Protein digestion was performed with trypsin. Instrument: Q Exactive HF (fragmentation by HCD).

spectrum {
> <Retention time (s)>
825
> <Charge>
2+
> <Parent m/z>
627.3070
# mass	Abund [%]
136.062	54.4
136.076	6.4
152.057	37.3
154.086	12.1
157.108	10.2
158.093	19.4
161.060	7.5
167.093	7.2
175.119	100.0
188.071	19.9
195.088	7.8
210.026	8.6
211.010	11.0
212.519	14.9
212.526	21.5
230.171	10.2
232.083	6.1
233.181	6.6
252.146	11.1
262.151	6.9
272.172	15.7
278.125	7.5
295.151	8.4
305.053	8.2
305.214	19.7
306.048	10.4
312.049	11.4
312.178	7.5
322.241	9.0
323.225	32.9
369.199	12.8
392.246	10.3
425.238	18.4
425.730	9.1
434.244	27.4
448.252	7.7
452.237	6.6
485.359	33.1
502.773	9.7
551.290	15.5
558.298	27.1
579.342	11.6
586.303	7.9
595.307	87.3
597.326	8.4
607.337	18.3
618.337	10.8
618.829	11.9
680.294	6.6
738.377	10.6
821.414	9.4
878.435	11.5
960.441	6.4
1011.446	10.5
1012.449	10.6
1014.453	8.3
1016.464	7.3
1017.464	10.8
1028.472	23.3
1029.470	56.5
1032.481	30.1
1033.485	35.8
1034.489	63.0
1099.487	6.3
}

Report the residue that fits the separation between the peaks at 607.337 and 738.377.
Delta = 131.040; match: methionine (M) (residue mass 131.040).

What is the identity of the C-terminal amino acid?
R, arginine.

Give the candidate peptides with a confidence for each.
(+304.21)-STNMM(+15.99)GHR (prob. 95%); alternatively (+304.21)-STNM(+15.99)MGHR (prob. 5%)
Localization is not certain.

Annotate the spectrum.
175.119 is y1, 595.307 is precursor-CH4SO²⁺, 305.214 is intact tag, 158.093 is y1-NH3, 607.337 is b3, 369.199 is y3, 579.342 is a3, 878.435 is b6-CH4SO, 738.377 is b4, 392.246 is b1, 157.108 is y1-H2O, 821.414 is b5-CH4SO, 295.151 is y2-NH3, 312.178 is y2, 452.237 is y4-CH4SO

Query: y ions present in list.
y1, y2 and y3.